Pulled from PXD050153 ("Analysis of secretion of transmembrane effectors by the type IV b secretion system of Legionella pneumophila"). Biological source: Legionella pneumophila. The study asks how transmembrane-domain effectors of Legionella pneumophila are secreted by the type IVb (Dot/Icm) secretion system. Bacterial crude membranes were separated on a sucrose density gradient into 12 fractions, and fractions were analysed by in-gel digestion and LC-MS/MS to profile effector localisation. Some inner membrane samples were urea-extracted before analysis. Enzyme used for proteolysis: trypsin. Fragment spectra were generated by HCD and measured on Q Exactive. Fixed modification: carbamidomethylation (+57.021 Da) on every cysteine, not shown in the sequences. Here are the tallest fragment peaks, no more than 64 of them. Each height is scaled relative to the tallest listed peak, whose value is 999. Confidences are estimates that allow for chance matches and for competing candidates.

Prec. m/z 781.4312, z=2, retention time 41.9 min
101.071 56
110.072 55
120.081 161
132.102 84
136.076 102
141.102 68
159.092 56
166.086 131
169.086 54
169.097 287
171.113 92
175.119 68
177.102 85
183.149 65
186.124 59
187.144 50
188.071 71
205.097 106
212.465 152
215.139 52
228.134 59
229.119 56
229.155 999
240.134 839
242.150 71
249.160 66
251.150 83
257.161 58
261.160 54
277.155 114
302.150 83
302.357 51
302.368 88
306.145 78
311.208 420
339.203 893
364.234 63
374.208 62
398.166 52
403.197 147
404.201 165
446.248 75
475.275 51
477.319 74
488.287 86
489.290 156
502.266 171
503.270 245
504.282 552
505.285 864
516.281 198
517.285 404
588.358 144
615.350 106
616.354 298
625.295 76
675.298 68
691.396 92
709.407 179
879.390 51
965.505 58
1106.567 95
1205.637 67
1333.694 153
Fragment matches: {"y_1": 132.102, "y_2": 229.155, "b_2": 251.150, "b_3": 364.234, "b_4": 477.319, "b_6": 709.407, "b_10": 1106.567, "b_11": 1205.637, "b_12": 1333.694, "y_3-H2O": 339.203, "b_6-H2O": 691.396, "imm Q": 101.071, "imm H": 110.072}
Ranking:
* HLLITMPNGEVQPL (probable, 90%)
PTMs: none
Molecular formula: C70H116N18O20S
Calculated mass: 1560.8334 Da
Explained intensity: 27%
Bonds covered: 8 of 13
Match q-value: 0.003
Observed mass: 1560.848 Da